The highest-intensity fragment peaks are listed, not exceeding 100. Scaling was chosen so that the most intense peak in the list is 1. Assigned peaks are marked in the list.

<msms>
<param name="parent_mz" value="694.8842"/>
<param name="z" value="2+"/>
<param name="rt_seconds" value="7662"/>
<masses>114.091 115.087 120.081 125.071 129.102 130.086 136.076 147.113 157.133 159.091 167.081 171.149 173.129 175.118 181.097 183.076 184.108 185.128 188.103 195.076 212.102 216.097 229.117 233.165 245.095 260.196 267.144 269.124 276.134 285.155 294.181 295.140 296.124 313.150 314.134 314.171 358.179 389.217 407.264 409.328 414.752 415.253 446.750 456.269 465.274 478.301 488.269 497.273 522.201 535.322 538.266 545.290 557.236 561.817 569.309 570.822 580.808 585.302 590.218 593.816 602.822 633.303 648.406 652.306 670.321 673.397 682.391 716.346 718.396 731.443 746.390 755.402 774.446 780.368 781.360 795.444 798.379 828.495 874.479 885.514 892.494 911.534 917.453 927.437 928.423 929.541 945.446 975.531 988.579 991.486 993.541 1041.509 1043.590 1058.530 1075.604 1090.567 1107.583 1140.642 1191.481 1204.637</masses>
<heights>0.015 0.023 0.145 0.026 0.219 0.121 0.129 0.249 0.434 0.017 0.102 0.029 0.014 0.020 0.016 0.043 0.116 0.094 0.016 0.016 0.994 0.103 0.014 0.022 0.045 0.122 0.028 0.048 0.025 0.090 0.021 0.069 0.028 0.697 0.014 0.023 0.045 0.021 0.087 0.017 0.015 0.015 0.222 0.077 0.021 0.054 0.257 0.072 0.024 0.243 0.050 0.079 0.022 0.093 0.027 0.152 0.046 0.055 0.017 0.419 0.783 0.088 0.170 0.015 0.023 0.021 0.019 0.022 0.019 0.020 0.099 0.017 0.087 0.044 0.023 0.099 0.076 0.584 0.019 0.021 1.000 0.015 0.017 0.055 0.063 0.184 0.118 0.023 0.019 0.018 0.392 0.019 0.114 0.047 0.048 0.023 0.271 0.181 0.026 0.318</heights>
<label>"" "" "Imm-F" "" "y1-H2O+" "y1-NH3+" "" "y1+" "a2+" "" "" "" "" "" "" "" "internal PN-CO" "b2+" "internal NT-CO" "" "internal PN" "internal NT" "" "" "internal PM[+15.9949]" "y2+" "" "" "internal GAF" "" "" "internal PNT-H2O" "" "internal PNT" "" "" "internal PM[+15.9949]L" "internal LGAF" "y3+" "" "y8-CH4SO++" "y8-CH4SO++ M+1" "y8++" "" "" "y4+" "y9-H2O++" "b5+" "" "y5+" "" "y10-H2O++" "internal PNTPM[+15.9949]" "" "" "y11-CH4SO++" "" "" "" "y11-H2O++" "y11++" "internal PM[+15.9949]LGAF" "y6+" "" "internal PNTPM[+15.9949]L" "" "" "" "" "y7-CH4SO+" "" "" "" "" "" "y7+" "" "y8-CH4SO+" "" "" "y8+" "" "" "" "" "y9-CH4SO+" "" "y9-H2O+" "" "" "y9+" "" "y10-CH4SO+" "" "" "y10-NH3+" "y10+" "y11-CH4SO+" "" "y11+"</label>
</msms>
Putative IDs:
  AIPNTPM[+15.9949]LGAFIK, 99%
PTMs: oxidation on M7
Chemical formula: C64H105N15O17S
Calculated mass: 1387.7534 Da
Precursor error: +0.4 ppm
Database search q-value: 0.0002
From protein: Pyruvate synthase subunit PorC (NAMH_0240, B9L7Q6)
Protein positions: 132-144
Precursor neutral mass: 1387.754 Da

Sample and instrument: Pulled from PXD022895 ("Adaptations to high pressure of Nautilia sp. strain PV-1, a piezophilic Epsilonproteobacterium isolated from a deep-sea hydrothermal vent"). organism=Nautilia sp. PV-1. The study examines how hydrostatic pressure affects protein expression in a piezophilic, thermophilic, chemolithoautotrophic deep-sea vent bacterium. Cells were grown in a high-pressure continuous culture at high pressure (20 MPa) and low pressure, and in low-pressure batch culture, and compared by label-free spectral-counting proteomics with two biological and two technical replicates. Sample details: strain: PV-1; material: cells; genome: NZ_CP026530. The protein sample was treated with trypsin for digestion. Instrument | Q Exactive HF.